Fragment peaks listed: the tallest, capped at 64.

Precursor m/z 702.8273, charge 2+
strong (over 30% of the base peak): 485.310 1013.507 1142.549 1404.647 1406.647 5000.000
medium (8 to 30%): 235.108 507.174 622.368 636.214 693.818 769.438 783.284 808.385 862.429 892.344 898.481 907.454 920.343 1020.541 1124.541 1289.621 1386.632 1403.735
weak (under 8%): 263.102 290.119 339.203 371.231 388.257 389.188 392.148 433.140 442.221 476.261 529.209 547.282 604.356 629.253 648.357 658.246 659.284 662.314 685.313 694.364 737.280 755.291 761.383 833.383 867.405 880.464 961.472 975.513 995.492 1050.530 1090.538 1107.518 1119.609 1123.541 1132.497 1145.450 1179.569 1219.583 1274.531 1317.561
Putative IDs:
  DFEDEFHPQLK - 99%
Modified residues: none | Formula: C64H89N15O21 | Theoretical neutral mass: 1403.6357 Da | Bonds covered: 9 of 10 | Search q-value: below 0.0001 | Measured neutral mass: 1403.640 Da | Residues the ladder does not order: L10-K11
Interpreted peaks: 235.108 -> a(2); 263.102 -> b(2); 339.203 -> int(PQL); 371.231 -> y(3)-NH3; 388.257 -> y(3); 392.148 -> b(3); 476.261 -> int(HPQL); 485.310 -> y(4); 507.174 -> b(4); 529.209 -> int(DEFH); 622.368 -> y(5); 636.214 -> b(5); 693.818 -> prec-H2O^2+; 755.291 -> a(6); 769.438 -> y(6); 783.284 -> b(6); 880.464 -> y(7)-H2O; 892.344 -> a(7); 898.481 -> y(7); 920.343 -> b(7); 995.492 -> y(8)-H2O; 1013.507 -> y(8); 1124.541 -> y(9)-H2O; 1142.549 -> y(9); 1145.450 -> b(9); 1289.621 -> y(10); 1404.647 -> prec

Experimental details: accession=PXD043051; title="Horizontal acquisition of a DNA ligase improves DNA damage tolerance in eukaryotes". The sample under study is from Adineta vaga. Experimental condition: material: whole animal soluble protein extract. The digest was prepared with trypsin. The instrument in this experiment was timsTOF Pro.